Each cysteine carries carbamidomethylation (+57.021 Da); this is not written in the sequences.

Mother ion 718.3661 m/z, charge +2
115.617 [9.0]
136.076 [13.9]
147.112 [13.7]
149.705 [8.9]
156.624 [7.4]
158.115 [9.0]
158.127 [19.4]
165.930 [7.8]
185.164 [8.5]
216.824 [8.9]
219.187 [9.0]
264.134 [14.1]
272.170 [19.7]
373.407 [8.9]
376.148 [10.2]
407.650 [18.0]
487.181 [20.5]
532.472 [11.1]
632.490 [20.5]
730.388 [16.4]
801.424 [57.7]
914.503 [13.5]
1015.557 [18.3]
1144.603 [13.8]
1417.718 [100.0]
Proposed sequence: QYETLAEMVVPR
Posterior probability: 99%
Not ruled out: none
Modifications: none
Chemical formula: C63H102N16O20S
Matched intensity: 37%
Bonds covered: 6 of 11
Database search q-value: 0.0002
From protein: V-type proton ATPase subunit C 1 (ATP6V1C1, P21283)
Stretches of unproven order: Q1-Y2, E7-V10, P11-R12
Ion assignments:
115.617 [9.0] "unknown"
136.076 [13.9] "imm(Y)"
147.112 [13.7] "unknown"
149.705 [8.9] "unknown"
156.624 [7.4] "unknown"
158.115 [9.0] "unknown"
158.127 [19.4] "unknown"
165.930 [7.8] "unknown"
185.164 [8.5] "unknown"
216.824 [8.9] "unknown"
219.187 [9.0] "unknown"
264.134 [14.1] "a2"
272.170 [19.7] "y2"
373.407 [8.9] "unknown"
376.148 [10.2] "unknown"
407.650 [18.0] "unknown"
487.181 [20.5] "unknown"
532.472 [11.1] "unknown"
632.490 [20.5] "unknown"
730.388 [16.4] "y6"
801.424 [57.7] "y7"
914.503 [13.5] "y8"
1015.557 [18.3] "y9"
1144.603 [13.8] "y10"
1417.718 [100.0] "unknown"

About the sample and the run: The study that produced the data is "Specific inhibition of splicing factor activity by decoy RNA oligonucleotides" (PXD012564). Species: Homo sapiens. Sample conditions: strain: HEK293; material: nuclear extract; extract: biotinylated RNA oligonucleotide pull-down. Protein cleavage by trypsin. MS used: Q Exactive. Fragments with a clear isotope pattern were recalculated as singly charged ions.